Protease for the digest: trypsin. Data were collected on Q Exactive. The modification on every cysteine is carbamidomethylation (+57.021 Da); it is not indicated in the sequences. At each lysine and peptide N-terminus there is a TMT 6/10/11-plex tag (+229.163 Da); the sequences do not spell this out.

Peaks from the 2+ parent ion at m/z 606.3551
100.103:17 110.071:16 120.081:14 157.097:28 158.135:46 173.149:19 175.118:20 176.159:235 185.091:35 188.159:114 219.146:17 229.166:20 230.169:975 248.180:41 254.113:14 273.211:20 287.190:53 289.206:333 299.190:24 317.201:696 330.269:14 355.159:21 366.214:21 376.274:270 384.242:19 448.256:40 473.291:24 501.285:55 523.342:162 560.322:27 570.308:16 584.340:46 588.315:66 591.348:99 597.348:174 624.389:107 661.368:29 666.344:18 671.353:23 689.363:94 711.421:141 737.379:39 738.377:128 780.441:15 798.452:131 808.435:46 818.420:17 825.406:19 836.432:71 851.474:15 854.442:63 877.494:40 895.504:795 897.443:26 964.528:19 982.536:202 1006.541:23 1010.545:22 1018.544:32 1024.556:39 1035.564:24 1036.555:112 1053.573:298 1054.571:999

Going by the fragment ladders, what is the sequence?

The precursor appears at m/z 606.3551 with charge 2+; its neutral mass is 1210.696 Da.

y series, C-terminal residue first, counted from water plus a proton (19.018):
y1 376.274: +357.256 = K(+229.16)
y2 523.342: +147.068 = F
y3 624.389: +101.047 = T
y4 711.421: +87.032 = S
y5 798.452: +87.031 = S
y6 895.504: +97.052 = P
Step from the last y ion to MH+: 316.20 = S with the terminal +229.16

We read the b series from the N-terminus, starting from a proton (1.007):
b1 317.201: +316.194 = S with the terminal +229.16
b3 501.285: +184.084 = possibly P + S (order not shown)
b4 588.315: +87.030 = S
b5 689.363: +101.048 = T
b6 836.432: +147.069 = F
End of the b ladder to MH+ - H2O: 357.26 = K(+229.16)

SPSSTFK matches; calculated mass 1210.696 Da.

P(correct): 99%
Peak identities: y1 = 376.274, y2 = 523.342, y3 = 624.389, y4 = 711.421, y5 = 798.452, y6 = 895.504, y6²⁺ = 448.256, b1 = 317.201, b3 = 501.285, b4 = 588.315, b5 = 689.363, b6 = 836.432, y5-H2O = 780.441, y6-H2O = 877.494, b4-H2O = 570.308, b5-H2O = 671.353, b6-H2O = 818.420, a1 = 289.206, a3 = 473.291, a4 = 560.322, a5 = 661.368, a6 = 808.435, prec-H2O²⁺ = 597.348, internal PS-CO = 157.097, internal PS = 185.091, immonium F = 120.081, tag ion = 230.169